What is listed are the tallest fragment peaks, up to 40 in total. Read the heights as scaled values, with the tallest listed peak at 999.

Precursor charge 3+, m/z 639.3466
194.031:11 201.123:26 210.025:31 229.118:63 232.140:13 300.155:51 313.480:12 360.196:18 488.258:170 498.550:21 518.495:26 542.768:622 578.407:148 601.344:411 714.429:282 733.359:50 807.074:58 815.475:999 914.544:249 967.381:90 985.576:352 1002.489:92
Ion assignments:
ion	m/z
a2	201.123
b2	229.118
y2	232.140
b3	300.155
y3	360.196
y4	488.258
y5	601.344
y6	714.429
y7	815.475
y8	914.544
y9	985.576
b10	1002.489
Match: VEAVEGFAQAVTLLQQGR
Certainty: very strong
Modified residues: none
Monoisotopic mass: 1915.0163 Da
Mass error: +0.9 ppm
Cleavages seen: 10 of 17
Source protein: Polar amino acid ABC transporter,substrate-binding protein (CMN_02584, A0AAI8ZK58)
Position in protein: 188-205
Taxon: Clavibacter nebraskensis
Neutral mass: 1915.018 Da
Residues the ladder does not order: V1-E2, V4-Q9, G17-R18

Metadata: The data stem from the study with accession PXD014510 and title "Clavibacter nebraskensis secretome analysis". Sample from Clavibacter nebraskensis NCPPB 2581. Digestion protease: trypsin. Instrument | Q Exactive.